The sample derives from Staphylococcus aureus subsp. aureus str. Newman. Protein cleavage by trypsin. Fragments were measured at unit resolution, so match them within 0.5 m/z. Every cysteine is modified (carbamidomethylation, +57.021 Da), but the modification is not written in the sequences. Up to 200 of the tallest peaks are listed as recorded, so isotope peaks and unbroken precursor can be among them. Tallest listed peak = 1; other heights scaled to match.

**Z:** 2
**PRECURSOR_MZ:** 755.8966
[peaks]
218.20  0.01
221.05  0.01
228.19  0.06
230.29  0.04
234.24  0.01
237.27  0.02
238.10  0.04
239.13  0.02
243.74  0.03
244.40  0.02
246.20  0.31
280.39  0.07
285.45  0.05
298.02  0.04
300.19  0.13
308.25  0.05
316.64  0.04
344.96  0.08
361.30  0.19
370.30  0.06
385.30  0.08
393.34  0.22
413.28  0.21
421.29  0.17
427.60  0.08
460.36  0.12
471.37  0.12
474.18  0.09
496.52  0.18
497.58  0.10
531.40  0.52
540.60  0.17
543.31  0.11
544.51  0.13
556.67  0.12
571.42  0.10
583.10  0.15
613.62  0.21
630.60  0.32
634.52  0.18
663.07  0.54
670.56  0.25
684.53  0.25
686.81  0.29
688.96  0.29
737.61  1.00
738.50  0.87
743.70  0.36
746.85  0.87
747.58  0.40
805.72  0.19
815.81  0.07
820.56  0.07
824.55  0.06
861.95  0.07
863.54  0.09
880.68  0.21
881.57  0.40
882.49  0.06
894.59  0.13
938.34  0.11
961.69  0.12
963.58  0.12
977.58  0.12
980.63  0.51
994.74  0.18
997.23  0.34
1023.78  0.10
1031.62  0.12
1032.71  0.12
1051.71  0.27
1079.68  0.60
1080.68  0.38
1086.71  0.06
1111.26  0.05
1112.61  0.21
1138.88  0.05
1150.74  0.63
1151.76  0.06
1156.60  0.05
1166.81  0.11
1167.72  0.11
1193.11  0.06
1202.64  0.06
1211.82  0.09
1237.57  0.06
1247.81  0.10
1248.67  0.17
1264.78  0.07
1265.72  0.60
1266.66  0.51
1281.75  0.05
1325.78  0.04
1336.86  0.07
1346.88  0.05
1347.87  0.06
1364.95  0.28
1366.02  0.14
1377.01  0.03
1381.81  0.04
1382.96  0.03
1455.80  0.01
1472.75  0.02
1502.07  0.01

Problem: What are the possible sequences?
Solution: VSGGTDNHLVAVDVK - near certain

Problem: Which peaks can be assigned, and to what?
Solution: y2-18 = 228.19; b3 = 244.40; y2 = 246.20; y3 = 361.30; y4 = 460.36; y5 = 531.40; y6 = 630.60; y12^2+ = 634.52; y13^2+ = 663.07; y7 = 743.70; precursor-18^2+ = 746.85; b9-18 = 863.54; y8 = 880.68; b9 = 881.57; b9 isotope = 882.49; b10-17 = 963.58; y9-17 = 977.58; b10 = 980.63; y9 = 994.74; b11 = 1051.71; b12 = 1150.74; b12 isotope = 1151.76; b13-18 = 1247.81; b13-17 = 1248.67; b13 = 1265.72; b13 isotope = 1266.66; a14 = 1336.86; b14-18 = 1346.88; b14-17 = 1347.87; b14 = 1364.95; b14 isotope = 1366.02

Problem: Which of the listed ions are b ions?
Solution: b3, b9, b10, b11, b12, b13 and b14.

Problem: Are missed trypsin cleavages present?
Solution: No missed sites.